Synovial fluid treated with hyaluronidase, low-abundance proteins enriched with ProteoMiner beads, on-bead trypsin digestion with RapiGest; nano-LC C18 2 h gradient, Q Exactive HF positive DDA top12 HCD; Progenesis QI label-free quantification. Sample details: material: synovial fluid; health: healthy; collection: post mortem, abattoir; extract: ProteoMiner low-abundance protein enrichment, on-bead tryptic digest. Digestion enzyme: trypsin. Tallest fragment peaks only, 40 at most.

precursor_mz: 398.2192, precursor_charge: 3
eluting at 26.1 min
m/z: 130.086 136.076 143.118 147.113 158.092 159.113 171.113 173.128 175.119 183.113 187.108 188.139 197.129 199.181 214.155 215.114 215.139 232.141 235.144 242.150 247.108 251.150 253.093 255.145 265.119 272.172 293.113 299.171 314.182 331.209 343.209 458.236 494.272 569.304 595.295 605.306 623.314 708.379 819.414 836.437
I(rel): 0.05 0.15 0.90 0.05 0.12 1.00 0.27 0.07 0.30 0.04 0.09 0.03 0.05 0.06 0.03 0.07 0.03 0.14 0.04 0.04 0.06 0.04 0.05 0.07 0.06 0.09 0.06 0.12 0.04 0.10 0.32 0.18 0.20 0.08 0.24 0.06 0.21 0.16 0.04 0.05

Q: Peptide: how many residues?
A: 11 residues long.

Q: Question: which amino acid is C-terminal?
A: Arginine, symbol R.

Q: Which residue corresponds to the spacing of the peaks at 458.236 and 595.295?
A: Delta = 137.059; match: histidine (H) (residue mass 137.059).

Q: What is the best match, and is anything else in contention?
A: SVGLQLHDAPR
Probability correct: 99%
Competing matches: n/a

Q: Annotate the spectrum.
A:
a2 159.113
internal-GL-CO 143.118
y3 343.209
y1 175.119
internal-GL 171.113
y5 595.295
y4 458.236
y6 708.379
y1-NH3 158.092
internal-GLQ 299.171
y2 272.172
b2 187.108
y2-NH3 255.145
y7 836.437
internal-HD 253.093
internal-LH 251.150
internal-LQ 242.150
y7-NH3 819.414
internal-LQ-CO 214.155

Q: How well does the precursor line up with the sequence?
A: By calculation the m/z is 398.2193, which means an error of -0.2 ppm.

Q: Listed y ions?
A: y1, y2, y3, y4, y5, y6 and y7.

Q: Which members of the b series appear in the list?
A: b2.